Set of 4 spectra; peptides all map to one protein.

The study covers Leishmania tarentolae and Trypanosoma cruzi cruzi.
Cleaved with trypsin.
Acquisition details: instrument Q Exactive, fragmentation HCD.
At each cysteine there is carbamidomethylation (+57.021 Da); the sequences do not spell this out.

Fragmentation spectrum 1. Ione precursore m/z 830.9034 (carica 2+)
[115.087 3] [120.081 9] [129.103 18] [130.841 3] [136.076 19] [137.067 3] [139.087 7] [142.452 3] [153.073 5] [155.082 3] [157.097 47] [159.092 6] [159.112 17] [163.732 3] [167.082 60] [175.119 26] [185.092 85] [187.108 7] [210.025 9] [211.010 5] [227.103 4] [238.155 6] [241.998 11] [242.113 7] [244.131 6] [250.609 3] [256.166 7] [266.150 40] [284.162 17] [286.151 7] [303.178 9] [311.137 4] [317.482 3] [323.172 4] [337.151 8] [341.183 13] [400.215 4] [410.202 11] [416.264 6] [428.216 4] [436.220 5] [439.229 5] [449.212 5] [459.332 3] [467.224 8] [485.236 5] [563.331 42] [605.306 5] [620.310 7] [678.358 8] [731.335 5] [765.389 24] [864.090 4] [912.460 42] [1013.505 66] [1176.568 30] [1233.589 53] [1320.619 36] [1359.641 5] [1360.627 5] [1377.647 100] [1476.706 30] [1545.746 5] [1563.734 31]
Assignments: 1377.647: y12, 185.092: b2, 1013.505: y8, 167.082: b2-H2O, 1233.589: y10, 157.097: a2, 563.331: y4, 912.460: y7, 266.150: b3-H2O, 1320.619: y11, 1563.734: y14, 1176.568: y9, 1476.706: y13, 175.119: y1, 765.389: y6, 136.076: imm Y, 284.162: b3, 159.112: internal-SV-CO, 341.183: b4, 410.202: b5-H2O, 120.081: imm F, 303.178: y2, 678.358: y5, 467.224: b6-H2O, 187.108: internal-SV, 286.151: y2-NH3, 256.166: a3, 244.131: internal-SVG, 416.264: y3, 731.335: b8-H2O, 1545.746: y14-H2O, 1360.627: y12-NH3, 1359.641: y12-H2O, 485.236: b6, 428.216: b5, 323.172: b4-H2O
Top hit: PSVGSGYTFSDFLQR, confident

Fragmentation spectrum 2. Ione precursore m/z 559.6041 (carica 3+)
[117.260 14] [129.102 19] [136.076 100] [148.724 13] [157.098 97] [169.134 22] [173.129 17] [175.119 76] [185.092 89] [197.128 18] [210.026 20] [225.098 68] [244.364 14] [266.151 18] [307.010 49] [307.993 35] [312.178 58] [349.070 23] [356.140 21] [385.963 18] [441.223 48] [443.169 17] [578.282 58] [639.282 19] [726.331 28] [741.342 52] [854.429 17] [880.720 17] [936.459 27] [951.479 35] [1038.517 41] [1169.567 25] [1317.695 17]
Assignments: 136.076: imm Y, 157.098: a2, 185.092: b2, 175.119: y1, 225.098: internal-SH, 312.178: y2, 578.282: y4, 741.342: y5, 441.223: y3, 1038.517: y8, 951.479: y7, 726.331: b7, 936.459: b9, 1169.567: y9, 169.134: internal-PV-CO, 356.140: internal-SHM, 639.282: b6, 266.151: b3-H2O, 197.128: internal-PV, 854.429: y6, 443.169: internal-SHMS
Top hit: SPVSHMSPLYHEHR, confident

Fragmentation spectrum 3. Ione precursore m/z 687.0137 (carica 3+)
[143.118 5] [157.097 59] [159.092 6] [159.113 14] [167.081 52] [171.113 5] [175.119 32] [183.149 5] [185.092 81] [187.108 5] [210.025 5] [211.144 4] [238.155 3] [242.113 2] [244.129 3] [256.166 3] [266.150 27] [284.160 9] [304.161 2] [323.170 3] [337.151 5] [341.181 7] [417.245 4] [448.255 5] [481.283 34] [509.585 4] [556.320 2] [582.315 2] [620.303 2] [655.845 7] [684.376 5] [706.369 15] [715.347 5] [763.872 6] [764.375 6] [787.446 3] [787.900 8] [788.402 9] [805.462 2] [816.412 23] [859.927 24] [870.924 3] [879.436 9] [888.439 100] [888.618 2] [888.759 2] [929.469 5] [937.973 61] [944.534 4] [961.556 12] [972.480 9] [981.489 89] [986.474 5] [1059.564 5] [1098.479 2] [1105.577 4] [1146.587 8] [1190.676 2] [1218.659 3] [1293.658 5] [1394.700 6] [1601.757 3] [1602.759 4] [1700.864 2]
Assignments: 888.439: y15(2+), 981.489: y17(2+), 185.092: b2, 937.973: y16(2+), 157.097: a2, 167.081: b2-H2O, 481.283: y7(2+), 175.119: y1, 266.150: b3-H2O, 859.927: y14(2+), 816.412: y13(2+), 706.369: y11(2+), 159.113: internal-SV-CO, 961.556: y7, 972.480: y17-H2O(2+), 284.160: b3, 879.436: y15-H2O(2+), 788.402: y12(2+) iso1, 1146.587: y9-NH3, 787.900: y12(2+), 655.845: y10(2+), 341.181: b4, 1394.700: y11-NH3, 1293.658: y10-NH3, 187.108: internal-SV, 684.376: y5-NH3, 1059.564: y8-NH3, 417.245: y3, 944.534: y7-NH3, 244.129: internal-SVG, 256.166: a3, 323.170: b4-H2O, 304.161: y2, 1098.479: b11, 582.315: y9(2+), 556.320: y4-NH3
Top hit: PSVGSGYTFSDFLQRLER, confident

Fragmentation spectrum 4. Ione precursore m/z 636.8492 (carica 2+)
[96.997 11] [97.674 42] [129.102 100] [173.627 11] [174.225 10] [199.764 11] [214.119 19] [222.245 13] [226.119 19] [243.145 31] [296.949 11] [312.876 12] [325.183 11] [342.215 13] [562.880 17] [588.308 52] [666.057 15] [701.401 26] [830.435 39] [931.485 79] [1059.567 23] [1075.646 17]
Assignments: 931.485: y8, 588.308: y5, 830.435: y7, 243.145: internal-NK, 701.401: y6, 1059.567: y9, 226.119: internal-PQ, 214.119: b2, 342.215: b3, 325.183: b3-NH3
Top hit: VNKTELPQTSR, confident

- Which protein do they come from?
  Uncharacterized protein (LtaPh_2716000, A0A640KLB1, Leishmania tarentolae).

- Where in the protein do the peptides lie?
  PSVGSGYTFSDFLQR (2-16), PSVGSGYTFSDFLQRLER (2-19), SPVSHMSPLYHEHR (20-33), VNKTELPQTSR (678-688).

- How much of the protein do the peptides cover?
  43 of 742 amino acid residues (6%).